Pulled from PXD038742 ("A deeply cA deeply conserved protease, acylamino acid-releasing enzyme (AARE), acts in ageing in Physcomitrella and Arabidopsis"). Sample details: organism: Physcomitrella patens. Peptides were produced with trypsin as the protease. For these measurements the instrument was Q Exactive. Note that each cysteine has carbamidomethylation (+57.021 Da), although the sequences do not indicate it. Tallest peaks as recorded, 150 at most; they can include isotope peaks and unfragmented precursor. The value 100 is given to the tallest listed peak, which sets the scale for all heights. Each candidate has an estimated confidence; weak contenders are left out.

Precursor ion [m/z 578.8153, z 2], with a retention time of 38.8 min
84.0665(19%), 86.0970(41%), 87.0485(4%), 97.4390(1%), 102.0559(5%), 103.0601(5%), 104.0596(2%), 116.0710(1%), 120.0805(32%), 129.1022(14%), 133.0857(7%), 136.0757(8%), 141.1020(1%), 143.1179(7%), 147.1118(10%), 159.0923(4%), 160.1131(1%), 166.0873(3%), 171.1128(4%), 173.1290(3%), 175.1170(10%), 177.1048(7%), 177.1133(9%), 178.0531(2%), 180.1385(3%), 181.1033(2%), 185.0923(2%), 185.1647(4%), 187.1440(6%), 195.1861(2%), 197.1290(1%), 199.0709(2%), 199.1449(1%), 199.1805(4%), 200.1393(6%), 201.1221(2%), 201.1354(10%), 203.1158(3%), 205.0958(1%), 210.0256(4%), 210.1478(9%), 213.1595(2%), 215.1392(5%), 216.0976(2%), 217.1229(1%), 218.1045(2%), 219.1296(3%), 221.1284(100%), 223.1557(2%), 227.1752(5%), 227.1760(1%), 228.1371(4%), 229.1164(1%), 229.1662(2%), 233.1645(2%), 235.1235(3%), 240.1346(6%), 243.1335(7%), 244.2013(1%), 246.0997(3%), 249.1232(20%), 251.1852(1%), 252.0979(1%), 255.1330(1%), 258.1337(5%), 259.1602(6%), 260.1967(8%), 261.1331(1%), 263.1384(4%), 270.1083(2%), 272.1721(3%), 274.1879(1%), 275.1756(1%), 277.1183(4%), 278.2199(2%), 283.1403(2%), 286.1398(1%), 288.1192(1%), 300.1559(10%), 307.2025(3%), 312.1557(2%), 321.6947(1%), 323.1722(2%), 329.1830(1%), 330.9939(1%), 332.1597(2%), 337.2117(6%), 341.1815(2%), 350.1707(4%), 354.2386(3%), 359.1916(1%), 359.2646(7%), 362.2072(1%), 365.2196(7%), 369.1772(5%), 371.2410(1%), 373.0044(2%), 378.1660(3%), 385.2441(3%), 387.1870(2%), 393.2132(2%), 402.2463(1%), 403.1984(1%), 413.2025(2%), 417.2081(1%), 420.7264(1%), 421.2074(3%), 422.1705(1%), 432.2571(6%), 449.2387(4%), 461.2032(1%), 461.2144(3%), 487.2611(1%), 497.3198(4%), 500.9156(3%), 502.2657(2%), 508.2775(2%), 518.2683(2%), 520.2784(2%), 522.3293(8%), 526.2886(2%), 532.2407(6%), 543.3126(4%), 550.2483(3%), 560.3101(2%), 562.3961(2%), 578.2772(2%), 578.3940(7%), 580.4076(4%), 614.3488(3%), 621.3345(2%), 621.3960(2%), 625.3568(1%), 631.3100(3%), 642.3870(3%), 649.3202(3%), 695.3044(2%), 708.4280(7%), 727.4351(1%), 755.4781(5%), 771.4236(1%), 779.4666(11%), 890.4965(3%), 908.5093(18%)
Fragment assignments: imm(L/I) = 86.10, imm(E) = 102.06, imm(F) = 120.08, y1-H2O = 129.10, imm(Y) = 136.08, y1 = 147.11, int VL-CO = 185.16, int VL = 213.16, a2 = 221.13, b2 = 249.12, y2 = 260.20, int VY = 263.14, int EAS-H2O = 270.11, int FE = 277.12, int EAS = 288.12, a3 = 350.17, y3 = 359.26, int VYV = 362.21, b3 = 378.17, int EASV = 387.19, int ASVY = 421.21, int SVYV = 449.24, y4 = 522.33, y5 = 621.40, y6 = 708.43, y7 = 779.47, y8-H2O = 890.50, y8 = 908.51
Shortlist:
* TFEASVYVLK	0.99
PTMs: none
Chemical formula: C55H85N11O16
Calculated mass: 1155.6176 Da
Explained intensity: 47%
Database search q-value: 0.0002
Order not fixed by the main ion series: T1-F2